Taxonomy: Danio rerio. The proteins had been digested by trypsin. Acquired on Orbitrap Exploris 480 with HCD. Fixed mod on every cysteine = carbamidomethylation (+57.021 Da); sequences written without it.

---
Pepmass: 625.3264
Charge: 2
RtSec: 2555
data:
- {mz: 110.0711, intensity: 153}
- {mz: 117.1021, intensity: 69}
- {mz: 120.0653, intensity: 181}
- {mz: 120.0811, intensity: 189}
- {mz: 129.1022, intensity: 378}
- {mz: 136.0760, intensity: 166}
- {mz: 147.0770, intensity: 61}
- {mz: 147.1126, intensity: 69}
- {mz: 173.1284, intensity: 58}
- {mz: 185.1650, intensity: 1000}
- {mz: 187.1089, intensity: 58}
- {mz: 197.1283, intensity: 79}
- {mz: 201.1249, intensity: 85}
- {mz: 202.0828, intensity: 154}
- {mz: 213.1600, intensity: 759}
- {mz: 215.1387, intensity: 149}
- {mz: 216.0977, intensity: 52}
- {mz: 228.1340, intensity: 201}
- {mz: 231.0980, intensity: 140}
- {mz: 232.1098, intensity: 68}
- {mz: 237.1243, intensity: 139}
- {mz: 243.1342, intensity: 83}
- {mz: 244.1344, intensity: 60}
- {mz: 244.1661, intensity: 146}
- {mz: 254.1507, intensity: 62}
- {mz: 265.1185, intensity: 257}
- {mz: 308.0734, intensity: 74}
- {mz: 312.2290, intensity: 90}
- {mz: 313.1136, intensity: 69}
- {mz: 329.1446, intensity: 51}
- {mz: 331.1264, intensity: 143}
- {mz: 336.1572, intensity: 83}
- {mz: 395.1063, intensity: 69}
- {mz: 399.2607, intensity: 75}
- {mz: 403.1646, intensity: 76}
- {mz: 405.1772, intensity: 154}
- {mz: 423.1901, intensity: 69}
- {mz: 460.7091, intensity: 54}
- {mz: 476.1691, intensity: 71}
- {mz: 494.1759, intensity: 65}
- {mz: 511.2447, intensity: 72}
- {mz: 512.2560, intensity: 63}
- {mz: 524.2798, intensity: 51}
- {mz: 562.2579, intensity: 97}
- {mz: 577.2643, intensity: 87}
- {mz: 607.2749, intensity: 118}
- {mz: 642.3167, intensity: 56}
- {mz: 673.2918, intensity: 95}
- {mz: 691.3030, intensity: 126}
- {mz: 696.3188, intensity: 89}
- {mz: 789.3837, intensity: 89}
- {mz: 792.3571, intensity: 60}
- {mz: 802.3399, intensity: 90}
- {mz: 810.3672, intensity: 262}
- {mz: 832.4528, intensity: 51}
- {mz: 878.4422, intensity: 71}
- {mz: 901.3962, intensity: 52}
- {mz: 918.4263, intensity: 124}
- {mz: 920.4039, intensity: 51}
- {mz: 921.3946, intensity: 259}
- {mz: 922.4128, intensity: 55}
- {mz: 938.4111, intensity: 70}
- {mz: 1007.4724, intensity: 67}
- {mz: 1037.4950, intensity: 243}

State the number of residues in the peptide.
It has 11 residues.

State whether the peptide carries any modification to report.
No, nothing to report.

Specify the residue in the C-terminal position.
Threonine [T].

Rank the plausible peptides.
VIVQNGDKFET
Confidence: very strong

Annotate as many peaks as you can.
y1 at 120.0653; imm(F) at 120.0811; a2 at 185.1650; b2 at 213.1600; internal VQ at 228.1340; y2-H2O at 231.0980; b3 at 312.2290; y8-H2O++ at 460.7091; y4 at 524.2798; y6 at 696.3188; y7-H2O at 792.3571; y7 at 810.3672; y8-H2O at 920.4039; y8-NH3 at 921.3946; y8 at 938.4111; y9 at 1037.4950

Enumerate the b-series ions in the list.
b2 and b3.

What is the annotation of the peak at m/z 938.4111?
m/z 938.4111: y8, the last 8 residues (QNGDKFET), charge 1+.

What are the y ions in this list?
y1, y4, y6, y7, y8 and y9.